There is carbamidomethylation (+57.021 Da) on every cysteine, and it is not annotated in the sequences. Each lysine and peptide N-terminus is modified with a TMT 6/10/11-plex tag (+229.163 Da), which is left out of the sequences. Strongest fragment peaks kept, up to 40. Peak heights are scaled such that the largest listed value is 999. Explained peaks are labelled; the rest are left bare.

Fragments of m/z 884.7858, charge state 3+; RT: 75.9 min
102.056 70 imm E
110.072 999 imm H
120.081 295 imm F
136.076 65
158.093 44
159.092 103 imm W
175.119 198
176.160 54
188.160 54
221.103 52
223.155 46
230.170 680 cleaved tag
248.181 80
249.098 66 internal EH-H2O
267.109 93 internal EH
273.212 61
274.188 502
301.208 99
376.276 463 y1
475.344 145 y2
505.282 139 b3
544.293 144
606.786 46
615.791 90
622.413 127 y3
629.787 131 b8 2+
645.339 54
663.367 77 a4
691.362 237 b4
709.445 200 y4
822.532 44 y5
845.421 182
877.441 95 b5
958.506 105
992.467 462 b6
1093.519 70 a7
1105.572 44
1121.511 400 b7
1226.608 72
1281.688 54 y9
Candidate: SSTWWDEHLSEENLSFVK - 99%
Modifications: only the fixed ones | Theoretical neutral mass: 2651.3273 Da | Precursor error: +3.1 ppm | Share of listed intensity explained: 71% | Protein's organism: Mus musculus | Observed mass: 2651.336 Da
Likely co-fragmented peptide: AQDTAELFFEDVR, 2+, precursor 885.45. Ions: 175.119 = y1, 274.188 = y2, 544.293 = b3, 645.339 = b4, 845.421 = b6, 958.506 = b7, 1105.572 = b8, 1226.608 = y10

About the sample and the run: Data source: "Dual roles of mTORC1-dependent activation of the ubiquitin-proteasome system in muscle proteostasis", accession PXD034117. The sample was taken from Mus musculus. Sample conditions: material: skeletal muscle. Digestion: trypsin. The instrument in this experiment was Q Exactive HF.